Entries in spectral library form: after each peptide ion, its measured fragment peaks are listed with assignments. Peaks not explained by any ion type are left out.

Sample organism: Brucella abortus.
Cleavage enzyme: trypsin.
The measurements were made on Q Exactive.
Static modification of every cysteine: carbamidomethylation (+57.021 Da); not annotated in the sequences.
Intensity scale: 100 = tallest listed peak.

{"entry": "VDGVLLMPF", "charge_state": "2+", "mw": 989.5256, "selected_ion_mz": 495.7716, "peakList": [[120.081, 1, "immonium F"], [166.086, 4, "y1"], [187.108, 3, "a2"], [199.181, 2, "int LL-CO"], [213.160, 2, "int VL"], [215.103, 3, "b2"], [227.175, 7, "int LL"], [244.130, 2, "a3"], [245.129, 1, "y2-H2O"], [263.139, 100, "y2"], [270.181, 9, "int GVL"], [272.125, 24, "b3"], [383.268, 2, "int GVLL"], [385.206, 20, "int DGVL"], [394.179, 6, "y3"], [456.281, 2, "a5"], [484.278, 3, "b5"], [597.360, 2, "b6"]]}
Confidence in the match: near certain